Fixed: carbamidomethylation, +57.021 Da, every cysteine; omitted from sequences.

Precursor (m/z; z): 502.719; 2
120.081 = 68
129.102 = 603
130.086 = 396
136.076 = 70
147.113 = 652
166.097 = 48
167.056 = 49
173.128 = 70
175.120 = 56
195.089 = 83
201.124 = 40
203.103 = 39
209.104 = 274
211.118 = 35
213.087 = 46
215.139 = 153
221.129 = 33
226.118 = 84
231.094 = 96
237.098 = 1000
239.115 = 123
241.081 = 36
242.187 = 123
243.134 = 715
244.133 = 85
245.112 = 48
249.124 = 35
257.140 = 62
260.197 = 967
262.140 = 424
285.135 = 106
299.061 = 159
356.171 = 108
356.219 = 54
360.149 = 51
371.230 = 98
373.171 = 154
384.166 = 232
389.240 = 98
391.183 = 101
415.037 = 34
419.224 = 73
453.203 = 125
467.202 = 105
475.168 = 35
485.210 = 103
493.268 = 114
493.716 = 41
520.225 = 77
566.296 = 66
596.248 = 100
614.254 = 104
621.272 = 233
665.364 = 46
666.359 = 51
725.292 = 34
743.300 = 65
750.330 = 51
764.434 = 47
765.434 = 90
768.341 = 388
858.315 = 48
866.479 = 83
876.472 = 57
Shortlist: {"[Acetyl]-GHFTEEDK": "99%"}
Modifications: acetylation on the N-terminus
Monoisotopic mass: 1003.4247 Da
Backbone bonds with an ion: 7 of 7
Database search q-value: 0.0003
Order not fixed by the main ion series: none
Peaks accounted for: 147.113 is y1, 262.140 is y2, 391.183 is y3, 520.225 is y4, 621.272 is y5, 768.341 is y6, 453.203 is y7(2+), 237.098 is b2, 384.166 is b3, 485.210 is b4, 614.254 is b5, 743.300 is b6, 129.102 is y1-H2O, 130.086 is y1-NH3, 245.112 is y2-NH3, 373.171 is y3-H2O, 750.330 is y6-H2O, 467.202 is b4-H2O, 596.248 is b5-H2O, 725.292 is b6-H2O, 209.104 is a2, 356.171 is a3, 493.716 is precursor-H2O(2+), 221.129 is int. FT-CO, 249.124 is int. FT, 257.140 is int. HF-CO, 285.135 is int. HF, 475.168 is int. TEED, 120.081 is immonium F

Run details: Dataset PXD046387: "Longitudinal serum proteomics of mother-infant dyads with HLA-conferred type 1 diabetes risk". Material from Homo sapiens was analysed. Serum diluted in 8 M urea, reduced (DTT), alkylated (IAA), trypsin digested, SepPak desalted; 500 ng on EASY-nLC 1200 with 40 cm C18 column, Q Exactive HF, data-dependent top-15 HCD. The sample: material: cord blood serum; clinical group: HLA-conferred type 1 diabetes risk; time: birth. The proteins were cleaved with trypsin. How were the spectra acquired? On Q Exactive HF, using HCD.